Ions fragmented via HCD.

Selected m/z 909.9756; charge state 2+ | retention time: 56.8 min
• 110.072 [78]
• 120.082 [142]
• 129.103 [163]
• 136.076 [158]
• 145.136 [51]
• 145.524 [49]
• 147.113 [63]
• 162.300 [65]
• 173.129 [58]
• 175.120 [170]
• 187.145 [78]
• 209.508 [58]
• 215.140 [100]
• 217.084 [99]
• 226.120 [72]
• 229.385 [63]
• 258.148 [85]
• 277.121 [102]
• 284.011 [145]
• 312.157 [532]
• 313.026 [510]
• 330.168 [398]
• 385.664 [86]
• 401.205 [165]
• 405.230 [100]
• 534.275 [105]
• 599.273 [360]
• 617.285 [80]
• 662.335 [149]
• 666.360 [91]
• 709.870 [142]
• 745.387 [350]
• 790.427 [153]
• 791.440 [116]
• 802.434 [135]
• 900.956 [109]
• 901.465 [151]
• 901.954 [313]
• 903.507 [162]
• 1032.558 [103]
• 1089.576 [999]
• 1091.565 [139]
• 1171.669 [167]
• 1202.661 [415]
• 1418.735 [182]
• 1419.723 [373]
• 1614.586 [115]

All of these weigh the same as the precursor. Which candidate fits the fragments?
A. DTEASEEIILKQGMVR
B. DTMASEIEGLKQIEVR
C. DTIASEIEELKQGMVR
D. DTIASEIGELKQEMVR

Answer D: DTIASEIGELKQEMVR.

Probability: 0.99
Annotated peaks: 175.12 y1; 187.15 TI-CO internal; 215.14 TI internal; 217.08 b2; 312.16 b3-H2O; 330.17 b3; 401.21 b4; 405.23 y3; 534.28 y4; 599.27 b6-H2O; 617.29 b6; 662.34 y5; 666.36 y11++; 709.87 y12++; 745.39 y13++; 790.43 y6; 900.96 precursor-H2O++; 901.47 precursor-NH3++; 903.51 y7; 1032.56 y8; 1089.58 y9; 1202.66 y10; 1418.74 y12